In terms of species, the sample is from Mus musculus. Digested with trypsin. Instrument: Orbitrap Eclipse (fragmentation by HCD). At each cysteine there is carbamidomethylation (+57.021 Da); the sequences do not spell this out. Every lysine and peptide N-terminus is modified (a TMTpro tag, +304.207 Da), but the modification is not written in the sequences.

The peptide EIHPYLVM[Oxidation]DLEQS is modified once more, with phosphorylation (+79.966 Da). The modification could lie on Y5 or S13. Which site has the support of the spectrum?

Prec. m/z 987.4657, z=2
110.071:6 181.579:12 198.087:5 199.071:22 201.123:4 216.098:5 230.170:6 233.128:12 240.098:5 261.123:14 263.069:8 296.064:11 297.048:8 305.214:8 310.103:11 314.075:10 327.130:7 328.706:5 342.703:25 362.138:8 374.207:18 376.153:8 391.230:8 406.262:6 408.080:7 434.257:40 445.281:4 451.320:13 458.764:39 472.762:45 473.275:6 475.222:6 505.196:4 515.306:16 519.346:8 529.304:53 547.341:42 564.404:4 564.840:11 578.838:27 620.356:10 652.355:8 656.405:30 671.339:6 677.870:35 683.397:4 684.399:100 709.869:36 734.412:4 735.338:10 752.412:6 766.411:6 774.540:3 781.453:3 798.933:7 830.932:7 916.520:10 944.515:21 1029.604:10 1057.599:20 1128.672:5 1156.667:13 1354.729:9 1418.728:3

The modification is located at S13, i.e. EIHPYLVM[Oxidation]DLEQS[Phospho]. S13 fits b6^2+ at 529.304, b7^2+ at 578.838 and b9^2+ at 709.869; the alternative, Y5, fails to.

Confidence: 99%
Fragment ions: Imm-H (110.071), y2-H3PO4 (216.098), internal-PY-CO (233.128), internal-PY (261.123), internal-M[Oxidation]D (263.069), y2-H2O (296.064), y2-NH3 (297.048), tag ion (305.214), y2 (314.075), internal-VM[Oxidation]D (362.138), internal-PYL (374.207), internal-M[Oxidation]DL (376.153), a1 (406.262), b1 (434.257), internal-PYLV (473.275), internal-LVM[Oxidation]D (475.222), internal-M[Oxidation]DLE (505.196), a2 (519.346), b6^2+ (529.304), b2 (547.341), b7^2+ (578.838), b8^2+ (652.355), a3 (656.405), b3 (684.399), b9^2+ (709.869), internal-PYLVM[Oxidation]D (735.338), b10^2+ (766.411), b4 (781.453), b11^2+ (830.932), a5 (916.520), b5 (944.515), a6 (1029.604), b6 (1057.599), a7 (1128.672), b7 (1156.667), b9-CH4SO (1354.729), b9 (1418.728)